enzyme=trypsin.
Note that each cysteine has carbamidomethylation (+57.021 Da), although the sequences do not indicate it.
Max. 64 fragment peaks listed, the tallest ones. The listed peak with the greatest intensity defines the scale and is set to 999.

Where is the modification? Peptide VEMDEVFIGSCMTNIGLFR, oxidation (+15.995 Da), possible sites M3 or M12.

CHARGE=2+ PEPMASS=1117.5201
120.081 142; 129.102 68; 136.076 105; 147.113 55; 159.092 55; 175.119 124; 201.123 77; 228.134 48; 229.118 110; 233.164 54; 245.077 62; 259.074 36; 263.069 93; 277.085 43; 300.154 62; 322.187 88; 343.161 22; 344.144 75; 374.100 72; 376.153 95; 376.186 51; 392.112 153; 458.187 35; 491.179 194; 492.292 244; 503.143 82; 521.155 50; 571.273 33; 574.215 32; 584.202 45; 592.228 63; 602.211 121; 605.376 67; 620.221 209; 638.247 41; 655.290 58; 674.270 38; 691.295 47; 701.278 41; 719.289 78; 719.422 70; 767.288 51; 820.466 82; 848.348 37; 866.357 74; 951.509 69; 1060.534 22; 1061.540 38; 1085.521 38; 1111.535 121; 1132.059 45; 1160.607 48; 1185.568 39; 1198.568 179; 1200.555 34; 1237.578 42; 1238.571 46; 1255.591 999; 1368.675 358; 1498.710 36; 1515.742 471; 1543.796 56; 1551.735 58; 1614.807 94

The modified residue is M3: VEM(ox)DEVFIGSCMTNIGLFR. M3, not M12, is consistent with y11 at 1255.591, y12 at 1368.675 and y13 at 1515.742.

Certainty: 0.99
Explained peaks: y1 175.119; y2 322.187; y4 492.292; y5 605.376; y6 719.422; y7 820.466; y8 951.509; y9 1111.535; y10 1198.568; y11 1255.591; y12 1368.675; y13 1515.742; y14 1614.807; b2 229.118; b3 376.153; b4 491.179; b5 620.221; b6 719.289; b7 866.357; y11-H2O 1237.578; y11-NH3 1238.571; y13-NH3 1498.710; b5-H2O 602.211; b6-CH4SO 655.290; b6-H2O 701.278; b7-H2O 848.348; a2 201.123; a5 592.228; a6 691.295; p-CH4SO++ 1085.521; int. NI 228.134; int. DE 245.077; int. EM(ox)-H2O 259.074; int. M(ox)D 263.069; int. EM(ox) 277.085; int. DEV 344.144; int. EM(ox)D-H2O 374.100; int. EVF 376.186; int. EM(ox)D 392.112; int. EM(ox)DE 521.155; immonium F 120.081